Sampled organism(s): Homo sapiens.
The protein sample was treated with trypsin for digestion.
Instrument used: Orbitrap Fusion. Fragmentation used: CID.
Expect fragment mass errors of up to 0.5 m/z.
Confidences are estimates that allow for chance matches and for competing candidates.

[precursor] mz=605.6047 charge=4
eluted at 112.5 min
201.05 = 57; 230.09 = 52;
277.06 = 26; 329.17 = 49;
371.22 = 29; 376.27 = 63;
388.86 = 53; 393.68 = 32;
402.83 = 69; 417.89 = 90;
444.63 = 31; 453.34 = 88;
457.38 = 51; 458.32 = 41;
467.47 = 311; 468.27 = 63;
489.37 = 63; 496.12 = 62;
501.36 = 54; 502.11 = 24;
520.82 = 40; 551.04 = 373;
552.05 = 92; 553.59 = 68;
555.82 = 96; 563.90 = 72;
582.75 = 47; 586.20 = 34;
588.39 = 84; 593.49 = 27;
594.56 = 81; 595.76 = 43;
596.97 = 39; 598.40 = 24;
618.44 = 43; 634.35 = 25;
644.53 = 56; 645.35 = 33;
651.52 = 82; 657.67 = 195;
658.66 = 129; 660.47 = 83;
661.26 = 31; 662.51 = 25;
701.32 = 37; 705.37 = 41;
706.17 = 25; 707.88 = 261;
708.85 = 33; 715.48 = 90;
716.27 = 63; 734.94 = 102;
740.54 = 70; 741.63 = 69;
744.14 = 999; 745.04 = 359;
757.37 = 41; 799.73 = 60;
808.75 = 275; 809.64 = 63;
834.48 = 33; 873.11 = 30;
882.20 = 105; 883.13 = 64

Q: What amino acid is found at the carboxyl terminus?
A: K (lysine).

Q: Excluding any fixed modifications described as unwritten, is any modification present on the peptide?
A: Yes, as follows: a TMT 6/10/11-plex tag on K4 and a TMT 6/10/11-plex tag on K17.

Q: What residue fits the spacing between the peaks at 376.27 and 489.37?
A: The spacing of 113.10 matches leucine or isoleucine (L/I), whose residue mass is 113.08.

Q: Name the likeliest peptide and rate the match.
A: AEVK(tmt)FEGDTLVNRIELK(tmt)
Probability correct: 0.99

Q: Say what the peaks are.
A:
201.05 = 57 [b2]; 230.09 = 52 [?];
277.06 = 26 [?]; 329.17 = 49 [?];
371.22 = 29 [?]; 376.27 = 63 [y1];
388.86 = 53 [?]; 393.68 = 32 [?];
402.83 = 69 [?]; 417.89 = 90 [?];
444.63 = 31 [?]; 453.34 = 88 [?];
457.38 = 51 [?]; 458.32 = 41 [?];
467.47 = 311 [b6++]; 468.27 = 63 [?];
489.37 = 63 [y2]; 496.12 = 62 [?];
501.36 = 54 [?]; 502.11 = 24 [?];
520.82 = 40 [?]; 551.04 = 373 [y7++];
552.05 = 92 [?]; 553.59 = 68 [?];
555.82 = 96 [?]; 563.90 = 72 [?];
582.75 = 47 [?]; 586.20 = 34 [?];
588.39 = 84 [y13+++]; 593.49 = 27 [?];
594.56 = 81 [?]; 595.76 = 43 [?];
596.97 = 39 [?]; 598.40 = 24 [?];
618.44 = 43 [y3]; 634.35 = 25 [?];
644.53 = 56 [?]; 645.35 = 33 [?];
651.52 = 82 [b10-H2O++]; 657.67 = 195 [y9++ or b4];
658.66 = 129 [?]; 660.47 = 83 [b10++];
661.26 = 31 [?]; 662.51 = 25 [?];
701.32 = 37 [?]; 705.37 = 41 [?];
706.17 = 25 [?]; 707.88 = 261 [?];
708.85 = 33 [?]; 715.48 = 90 [y10++];
716.27 = 63 [?]; 734.94 = 102 [?];
740.54 = 70 [?]; 741.63 = 69 [?];
744.14 = 999 [y11++]; 745.04 = 359 [?];
757.37 = 41 [?]; 799.73 = 60 [?];
808.75 = 275 [y12++]; 809.64 = 63 [?];
834.48 = 33 [?]; 873.11 = 30 [?];
882.20 = 105 [y13++]; 883.13 = 64 [?]

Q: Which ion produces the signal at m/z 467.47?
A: At m/z 467.47: b6++, corresponding to the first 6 residues (AEVKFE), charge 2+.